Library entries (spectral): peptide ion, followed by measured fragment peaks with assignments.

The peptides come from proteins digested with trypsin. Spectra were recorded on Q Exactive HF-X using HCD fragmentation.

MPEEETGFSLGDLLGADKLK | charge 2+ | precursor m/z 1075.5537
104.055 21 imm(M)
119.502 25
119.557 21
129.104 33 y(1)-H2O
147.115 17 y(1)
201.109 20 a(2)
227.106 44 int. PE
229.103 22 b(2)
244.133 13 int. DK
260.201 24 y(2)
284.200 13 int. LLG
356.150 50 int. PEE
358.148 55 b(3)
388.297 48 y(3)
454.228 15
485.196 54 int. PEEE
485.278 12
487.193 55 b(4)
503.326 31 y(4)
574.363 16 y(5)
586.243 19 int. PEEET
588.241 13 a(5)
616.237 67 b(5)
631.387 83 y(6)
699.274 21 b(6)-H2O
717.287 33 b(6)
744.472 29 y(7)
768.450 12
772.341 21
772.849 23
774.310 18 b(7)
790.336 13
829.391 18
857.557 69 y(8)
864.913 17
882.488 13
883.498 17
893.379 13 a(8)
896.983 23 y(17)^2
921.376 27 b(8)
961.505 21 y(18)^2
972.607 15
1001.025 17 y(19)-H2O^2
1002.500 20 b(19)^2
1010.032 100 y(19)^2
1029.608 83 y(10)
1057.546 13
1066.548 72 precursor-H2O^2
1090.457 23
1110.610 16
1142.710 36
1181.643 17
1182.646 18
1229.726 92 y(12)
1282.695 24
1283.693 32
1293.547 22 b(12)
1376.798 31 y(13)
1395.770 18
1396.781 20
1433.818 75 y(14)
1534.870 61 y(15)
1566.891 13
1663.911 25 y(16)
Assignment confidence: very high